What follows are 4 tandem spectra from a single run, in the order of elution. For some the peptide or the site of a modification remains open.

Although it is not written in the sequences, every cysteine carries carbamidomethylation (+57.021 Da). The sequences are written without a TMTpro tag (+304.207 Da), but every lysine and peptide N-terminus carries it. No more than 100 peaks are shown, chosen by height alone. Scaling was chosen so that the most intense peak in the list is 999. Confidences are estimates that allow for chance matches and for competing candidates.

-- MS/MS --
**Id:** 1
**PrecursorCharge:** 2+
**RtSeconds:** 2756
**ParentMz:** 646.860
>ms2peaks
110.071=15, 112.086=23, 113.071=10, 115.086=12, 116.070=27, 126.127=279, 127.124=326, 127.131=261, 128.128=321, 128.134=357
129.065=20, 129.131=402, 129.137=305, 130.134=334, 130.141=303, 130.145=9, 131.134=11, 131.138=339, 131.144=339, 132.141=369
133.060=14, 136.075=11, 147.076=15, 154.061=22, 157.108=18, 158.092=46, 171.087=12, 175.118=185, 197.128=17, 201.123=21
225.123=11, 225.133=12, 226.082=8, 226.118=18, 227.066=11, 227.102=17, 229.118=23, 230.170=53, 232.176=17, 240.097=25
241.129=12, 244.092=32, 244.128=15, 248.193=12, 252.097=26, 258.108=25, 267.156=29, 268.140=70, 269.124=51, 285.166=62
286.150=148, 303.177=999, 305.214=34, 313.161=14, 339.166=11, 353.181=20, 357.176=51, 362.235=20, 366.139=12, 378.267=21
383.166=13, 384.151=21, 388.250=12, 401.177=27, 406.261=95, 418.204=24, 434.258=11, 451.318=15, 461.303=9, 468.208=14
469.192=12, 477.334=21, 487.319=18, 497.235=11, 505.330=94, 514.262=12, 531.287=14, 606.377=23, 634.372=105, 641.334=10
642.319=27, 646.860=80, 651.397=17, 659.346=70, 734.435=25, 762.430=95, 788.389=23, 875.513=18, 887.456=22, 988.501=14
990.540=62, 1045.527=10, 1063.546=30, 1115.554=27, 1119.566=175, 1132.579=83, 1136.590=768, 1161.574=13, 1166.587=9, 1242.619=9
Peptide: TVEQLDQR (99%)
PTMs: only the fixed ones
Annotation: immonium R-NH3 (112.09) | tag reporter (126.13) | tag reporter (127.12) | tag reporter (127.13) | tag reporter (128.13) | tag reporter (128.13) | tag reporter (129.13) | tag reporter (129.14) | tag reporter (130.13) | tag reporter (130.14) | tag reporter (130.15) | tag reporter (131.13) | tag reporter (131.14) | tag reporter (131.14) | tag reporter (132.14) | y_1-H2O (157.11) | y_1-NH3 (158.09) | y_1 (175.12) | internal-VE-CO (201.12) | internal-VE (229.12) | internal-EQ-H2O (240.10) | internal-DQ (244.09) | internal-EQ (258.11) | y_2-H2O (285.17) | y_2-NH3 (286.15) | y_2 (303.18) | cleaved tag (305.21) | internal-VEQ-H2O (339.17) | internal-VEQ (357.18) | a_1 (378.27) | y_3-NH3 (401.18) | b_1 (406.26) | y_3 (418.20) | a_2 (477.33) | b_2-H2O (487.32) | b_2 (505.33) | y_4-NH3 (514.26) | y_4 (531.29) | a_3 (606.38) | b_3 (634.37) | y_5-H2O (641.33) | y_5-NH3 (642.32) | p²⁺ (646.86) | y_5 (659.35) | a_4 (734.44) | b_4 (762.43) | y_6 (788.39) | b_5 (875.51) | y_7 (887.46) | b_6 (990.54)

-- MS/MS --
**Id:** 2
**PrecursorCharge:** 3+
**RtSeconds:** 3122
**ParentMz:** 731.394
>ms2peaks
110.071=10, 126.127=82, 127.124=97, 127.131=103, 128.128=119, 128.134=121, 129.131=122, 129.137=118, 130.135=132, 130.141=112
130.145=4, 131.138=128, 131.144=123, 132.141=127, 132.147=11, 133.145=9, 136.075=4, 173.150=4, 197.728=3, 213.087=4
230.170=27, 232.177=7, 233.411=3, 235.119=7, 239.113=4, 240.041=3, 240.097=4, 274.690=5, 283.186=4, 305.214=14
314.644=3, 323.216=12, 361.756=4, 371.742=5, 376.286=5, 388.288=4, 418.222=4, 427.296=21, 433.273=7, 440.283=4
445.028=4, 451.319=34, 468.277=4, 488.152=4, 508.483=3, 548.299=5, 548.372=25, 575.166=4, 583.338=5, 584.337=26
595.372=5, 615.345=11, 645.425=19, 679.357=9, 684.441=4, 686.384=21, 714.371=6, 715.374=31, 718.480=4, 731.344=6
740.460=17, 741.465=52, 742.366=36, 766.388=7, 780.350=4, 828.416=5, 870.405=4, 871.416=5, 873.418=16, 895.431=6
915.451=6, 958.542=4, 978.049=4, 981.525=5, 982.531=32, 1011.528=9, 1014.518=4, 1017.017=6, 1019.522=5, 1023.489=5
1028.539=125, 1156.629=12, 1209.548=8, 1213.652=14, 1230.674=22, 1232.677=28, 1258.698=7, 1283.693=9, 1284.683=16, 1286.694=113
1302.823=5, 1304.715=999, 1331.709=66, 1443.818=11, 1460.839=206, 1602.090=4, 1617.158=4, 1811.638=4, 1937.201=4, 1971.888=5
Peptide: SEGTSEQEGVAAPPPK (60%); else anything else (40%)
Annotation: tag reporter (126.13) | tag reporter (127.12) | tag reporter (127.13) | tag reporter (128.13) | tag reporter (128.13) | tag reporter (129.13) | tag reporter (129.14) | tag reporter (130.14) | tag reporter (130.14) | tag reporter (130.15) | tag reporter (131.14) | tag reporter (131.14) | tag reporter (132.14) | tag reporter (132.15) | tag reporter (133.15) | y_2²⁺ (274.69) | cleaved tag (305.21) | y_3²⁺ (323.22) | y_4²⁺ (371.74) | y_1 (451.32) | y_2 (548.37) | y_3 (645.43) | b_4 (679.36) | b_5 (766.39) | b_6 (895.43) | b_7 (1023.49) | b_9 (1209.55)

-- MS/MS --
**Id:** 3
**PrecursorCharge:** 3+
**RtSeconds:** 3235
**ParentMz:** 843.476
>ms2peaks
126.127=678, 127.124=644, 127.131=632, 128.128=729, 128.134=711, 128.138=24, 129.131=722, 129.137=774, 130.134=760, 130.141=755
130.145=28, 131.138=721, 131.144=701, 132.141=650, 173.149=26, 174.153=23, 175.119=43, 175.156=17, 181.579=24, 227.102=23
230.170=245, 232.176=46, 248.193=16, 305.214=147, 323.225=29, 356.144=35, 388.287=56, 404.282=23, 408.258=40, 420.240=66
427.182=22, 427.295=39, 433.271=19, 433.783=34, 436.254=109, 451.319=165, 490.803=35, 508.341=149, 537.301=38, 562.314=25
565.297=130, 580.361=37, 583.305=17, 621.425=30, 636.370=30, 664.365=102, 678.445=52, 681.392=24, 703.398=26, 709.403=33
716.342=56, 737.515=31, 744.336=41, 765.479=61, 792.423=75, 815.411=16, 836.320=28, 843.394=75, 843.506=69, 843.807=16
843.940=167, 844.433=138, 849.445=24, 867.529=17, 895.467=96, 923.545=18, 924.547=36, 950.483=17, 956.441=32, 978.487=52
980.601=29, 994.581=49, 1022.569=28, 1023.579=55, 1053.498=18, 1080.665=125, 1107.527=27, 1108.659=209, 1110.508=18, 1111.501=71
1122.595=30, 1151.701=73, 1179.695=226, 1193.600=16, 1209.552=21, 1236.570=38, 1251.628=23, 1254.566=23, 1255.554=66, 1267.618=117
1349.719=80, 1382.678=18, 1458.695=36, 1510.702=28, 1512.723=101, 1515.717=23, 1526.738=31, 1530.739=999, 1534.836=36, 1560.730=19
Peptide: KENQAPEEAGTSGLGK (99%)
PTMs: only the fixed ones
Annotation: tag reporter (126.13) | tag reporter (127.12) | tag reporter (127.13) | tag reporter (128.13) | tag reporter (128.13) | tag reporter (128.14) | tag reporter (129.13) | tag reporter (129.14) | tag reporter (130.13) | tag reporter (130.14) | tag reporter (130.15) | tag reporter (131.14) | tag reporter (131.14) | tag reporter (132.14) | cleaved tag (305.21) | internal-PEE (356.14) | internal-APEE (427.18) | b_2²⁺ (433.78) | y_1 (451.32) | b_3²⁺ (490.80) | y_2 (508.34) | y_9²⁺ (562.31) | y_3 (621.43) | y_4 (678.45) | b_7²⁺ (703.40) | b_1 (737.52) | y_5 (765.48) | y_7 (923.55) | b_3 (980.60) | y_8 (994.58) | a_4 (1080.67) | b_4 (1108.66) | a_5 (1151.70) | b_5 (1179.70) | y_11 (1349.72) | b_8 (1534.84)

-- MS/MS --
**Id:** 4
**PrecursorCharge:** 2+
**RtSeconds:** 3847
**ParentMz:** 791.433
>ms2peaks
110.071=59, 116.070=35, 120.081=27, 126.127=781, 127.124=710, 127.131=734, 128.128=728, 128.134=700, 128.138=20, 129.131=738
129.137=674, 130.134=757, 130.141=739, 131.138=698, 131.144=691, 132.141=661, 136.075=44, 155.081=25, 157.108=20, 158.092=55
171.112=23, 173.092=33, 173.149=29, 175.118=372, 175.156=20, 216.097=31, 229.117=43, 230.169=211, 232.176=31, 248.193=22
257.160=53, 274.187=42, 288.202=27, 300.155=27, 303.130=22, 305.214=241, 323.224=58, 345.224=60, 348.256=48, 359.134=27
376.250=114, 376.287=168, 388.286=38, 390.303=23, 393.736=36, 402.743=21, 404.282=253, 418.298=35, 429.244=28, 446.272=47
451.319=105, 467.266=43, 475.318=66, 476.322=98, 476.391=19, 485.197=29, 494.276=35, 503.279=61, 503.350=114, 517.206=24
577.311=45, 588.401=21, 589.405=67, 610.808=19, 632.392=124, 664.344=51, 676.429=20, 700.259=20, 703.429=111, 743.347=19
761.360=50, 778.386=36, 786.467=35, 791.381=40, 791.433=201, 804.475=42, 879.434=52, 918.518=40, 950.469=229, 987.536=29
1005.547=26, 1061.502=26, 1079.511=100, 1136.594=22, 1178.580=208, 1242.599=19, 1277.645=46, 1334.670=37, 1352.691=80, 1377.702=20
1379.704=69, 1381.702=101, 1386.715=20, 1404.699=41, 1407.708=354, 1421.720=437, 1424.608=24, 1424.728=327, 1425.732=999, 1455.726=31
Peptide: VVEATNSMTAVR (99%)
PTMs: only the fixed ones
Annotation: tag reporter (126.13) | tag reporter (127.12) | tag reporter (127.13) | tag reporter (128.13) | tag reporter (128.13) | tag reporter (128.14) | tag reporter (129.13) | tag reporter (129.14) | tag reporter (130.13) | tag reporter (130.14) | tag reporter (131.14) | tag reporter (131.14) | tag reporter (132.14) | y_1-H2O (157.11) | y_1-NH3 (158.09) | y_1 (175.12) | y_2-NH3 (257.16) | y_2 (274.19) | internal-VEA (300.16) | internal-TNS (303.13) | cleaved tag (305.21) | y_3 (345.22) | a_1 (376.29) | b_1 (404.28) | y_4-NH3 (429.24) | y_4 (446.27) | b_2 (503.35) | y_5 (577.31) | b_3 (632.39) | y_6 (664.34) | b_4 (703.43) | y_7-NH3 (761.36) | y_7 (778.39) | b_5-H2O (786.47) | p²⁺ (791.43) | b_5 (804.48) | y_8 (879.43) | b_6 (918.52) | y_9 (950.47) | b_7-H2O (987.54) | b_7 (1005.55) | y_10-H2O (1061.50) | y_10 (1079.51) | b_8 (1136.59) | y_11 (1178.58)

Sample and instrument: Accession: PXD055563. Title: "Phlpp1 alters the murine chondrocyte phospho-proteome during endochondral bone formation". The sample is from Mus musculus. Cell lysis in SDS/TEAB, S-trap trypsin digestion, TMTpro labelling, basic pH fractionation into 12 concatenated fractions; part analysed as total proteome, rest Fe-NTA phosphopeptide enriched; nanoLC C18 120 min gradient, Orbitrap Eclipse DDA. Experimental condition: material: chondrocytes; extract: total protein (unenriched); fraction: 03. Proteins were subjected to digestion with trypsin.